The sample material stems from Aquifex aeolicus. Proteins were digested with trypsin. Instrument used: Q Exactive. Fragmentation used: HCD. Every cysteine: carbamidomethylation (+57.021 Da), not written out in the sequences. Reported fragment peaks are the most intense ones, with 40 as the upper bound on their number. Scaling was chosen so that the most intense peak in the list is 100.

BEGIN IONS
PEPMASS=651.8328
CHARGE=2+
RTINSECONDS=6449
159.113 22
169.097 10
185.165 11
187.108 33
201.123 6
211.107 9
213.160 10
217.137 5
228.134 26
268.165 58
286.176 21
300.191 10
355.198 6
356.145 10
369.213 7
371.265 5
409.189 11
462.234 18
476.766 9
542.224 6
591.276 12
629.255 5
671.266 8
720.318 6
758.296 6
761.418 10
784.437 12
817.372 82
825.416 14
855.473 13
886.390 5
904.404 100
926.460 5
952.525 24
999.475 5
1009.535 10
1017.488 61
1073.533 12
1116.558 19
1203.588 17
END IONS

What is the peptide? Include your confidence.
VSVLSPEEWEK (0.99)

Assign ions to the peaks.
159.113 a2; 169.097 b2-H2O; 185.165 internal VL-CO; 187.108 b2; 201.123 internal LS; 213.160 internal VL; 268.165 b3-H2O; 286.176 b3; 300.191 internal SVL; 356.145 internal PEE; 409.189 y6++; 462.234 y3; 542.224 internal PEEW; 591.276 y4; 671.266 internal PEEWE; 720.318 y5; 817.372 y6; 886.390 y7-H2O; 904.404 y7; 999.475 y8-H2O; 1017.488 y8; 1116.558 y9; 1203.588 y10

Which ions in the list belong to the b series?
b2 and b3.

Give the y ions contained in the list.
y3, y4, y5, y6, y7, y8, y9 and y10.

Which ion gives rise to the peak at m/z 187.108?
The annotation at m/z 187.108 is b2, which stands for the first 2 residues (VS), charge 1+.